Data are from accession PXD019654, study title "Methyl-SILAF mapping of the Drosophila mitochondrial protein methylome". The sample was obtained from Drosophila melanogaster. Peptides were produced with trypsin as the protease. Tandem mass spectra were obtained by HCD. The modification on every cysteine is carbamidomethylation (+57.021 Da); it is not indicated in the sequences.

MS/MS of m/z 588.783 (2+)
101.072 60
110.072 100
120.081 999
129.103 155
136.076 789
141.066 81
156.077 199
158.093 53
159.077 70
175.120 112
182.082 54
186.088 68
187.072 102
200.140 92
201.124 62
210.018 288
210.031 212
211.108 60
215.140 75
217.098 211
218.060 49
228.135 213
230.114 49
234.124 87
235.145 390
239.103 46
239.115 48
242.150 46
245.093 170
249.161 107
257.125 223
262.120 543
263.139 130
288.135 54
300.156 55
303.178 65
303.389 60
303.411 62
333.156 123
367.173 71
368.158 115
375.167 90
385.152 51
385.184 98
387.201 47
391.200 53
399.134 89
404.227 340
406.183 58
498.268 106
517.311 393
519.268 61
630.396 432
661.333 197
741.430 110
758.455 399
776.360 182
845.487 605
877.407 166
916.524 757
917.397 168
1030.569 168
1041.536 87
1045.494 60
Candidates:
1) ADLTDYIQTH, probability 0.99
Modifications: none
From protein: Mitochondrial-processing peptidase subunit beta (UQCR-C1, Q9VFF0)
Precursor neutral mass: 1175.551 Da
Order not shown by the fragments: A1-D2
Fragment ions: 101.072 Q immonium; 110.072 H immonium; 136.076 Y immonium; 156.077 y1; 159.077 a2; 187.072 b2; 239.115 y2-H2O; 257.125 y2; 300.156 b3; 367.173 y3-H2O; 368.158 y3-NH3; 385.184 y3; 498.268 y4; 661.333 y5; 776.360 y6; 877.407 y7